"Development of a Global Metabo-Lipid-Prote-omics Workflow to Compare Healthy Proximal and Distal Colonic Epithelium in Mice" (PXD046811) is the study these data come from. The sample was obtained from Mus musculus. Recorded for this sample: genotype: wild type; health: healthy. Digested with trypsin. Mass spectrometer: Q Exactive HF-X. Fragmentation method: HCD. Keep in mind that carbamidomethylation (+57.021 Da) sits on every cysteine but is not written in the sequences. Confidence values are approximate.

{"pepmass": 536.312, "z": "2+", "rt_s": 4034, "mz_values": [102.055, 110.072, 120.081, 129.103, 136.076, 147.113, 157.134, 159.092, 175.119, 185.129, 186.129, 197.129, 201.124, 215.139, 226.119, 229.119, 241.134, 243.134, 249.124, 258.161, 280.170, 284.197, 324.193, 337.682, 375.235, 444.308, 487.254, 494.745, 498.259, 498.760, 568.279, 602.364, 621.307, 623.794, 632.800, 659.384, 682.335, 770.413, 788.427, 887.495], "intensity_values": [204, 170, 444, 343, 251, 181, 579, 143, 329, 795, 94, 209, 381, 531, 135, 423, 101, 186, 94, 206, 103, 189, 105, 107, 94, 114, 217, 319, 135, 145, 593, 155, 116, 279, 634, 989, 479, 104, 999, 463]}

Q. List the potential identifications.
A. ALVEGGGILSR
Match probability: 0.99

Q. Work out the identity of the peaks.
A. 102.055 = Imm-E | 157.134 = a_2 | 175.119 = y_1 | 185.129 = b_2 | 284.197 = b_3 | 375.235 = y_3 | 602.364 = y_6 | 659.384 = y_7 | 770.413 = y_8-H2O | 788.427 = y_8 | 887.495 = y_9

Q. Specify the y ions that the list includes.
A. y1, y3, y6, y7, y8 and y9.

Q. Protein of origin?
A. Laminin subunit beta-2 (Lamb2, Q61292), residues 1467 to 1477.

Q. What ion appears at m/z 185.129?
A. At m/z 185.129: b_2, corresponding to the first 2 residues (AL), charge 1+.

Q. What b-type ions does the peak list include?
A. b2 and b3.